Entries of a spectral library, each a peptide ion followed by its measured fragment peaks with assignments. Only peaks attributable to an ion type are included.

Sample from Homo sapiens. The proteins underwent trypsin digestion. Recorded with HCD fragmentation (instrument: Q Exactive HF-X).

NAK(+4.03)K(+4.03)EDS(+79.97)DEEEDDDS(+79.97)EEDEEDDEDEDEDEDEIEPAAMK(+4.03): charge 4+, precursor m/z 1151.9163
217.082 12 int ED-CO
227.066 11 int ED-H2O
240.135 14 int PAA
243.135 4 int EI
245.077 40 int ED
261.156 7 y5++
282.179 20 y2
342.094 6 int EDD-H2O
353.216 14 y3
356.109 7 int DEE-H2O
360.105 18 int EDD
371.176 6 int PAAM
374.121 9 int DEE
424.254 6 y4
489.147 13 int EEDD
521.307 100 y5
617.760 5 b10++
632.339 22 y6-H2O
650.349 58 y6
682.281 7 b11++
694.400 9 b6
739.797 7 b12++
763.434 45 y7
797.307 5 b13++
854.815 5 b14++
874.464 7 y8-H2O
892.479 21 y8
1007.502 43 y9
1018.377 7 b17-H3PO4++
1075.896 4 b18-H3PO4++
1087.466 9 b9-H2O
1105.466 4 b9
1118.526 5 y10-H2O
1124.876 4 b18++
1136.548 11 y10
1189.393 4 b19++
1234.520 6 b10
1251.583 17 y11
1262.455 6 b21-H3PO4++
1311.444 4 b21++
1319.944 5 b22-H3PO4++
1363.554 5 b11
1384.495 7 b23-H3PO4++
1441.992 5 b24-H3PO4++
1457.550 4 y25-H3PO4++
1478.596 6 b12
1495.629 8 y13
1506.521 4 y25++
1555.509 5 b25++
1564.036 4 y26++
1628.569 5 b27-H3PO4++
Estimated probability: 99%

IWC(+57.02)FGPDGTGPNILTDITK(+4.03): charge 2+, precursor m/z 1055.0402
252.185 22 y2
270.109 10 int GPD
272.176 29 a2
280.112 23 int C(+57.02)F-CO
300.171 70 b2
308.107 16 int C(+57.02)F
347.119 15 int WC(+57.02)
365.128 26 int C(+57.02)FG
365.269 13 y3
460.201 60 b3
480.297 17 y4
551.209 6 int WC(+57.02)FG
581.346 32 y5
664.295 10 b5
694.431 33 y6
723.399 11 y14++
743.398 7 y15-NH3++
751.903 19 y15++
825.429 10 y16++
1018.610 35 y9
1075.631 71 y10
1176.671 19 y11
1233.694 56 y12
1348.720 13 y13
1427.776 8 y14-H2O
1445.783 81 y14
1484.786 12 y15-H2O
1502.804 100 y15
1649.886 50 y16
1792.862 7 y17-NH3
1809.884 15 y17
Estimated probability: 99%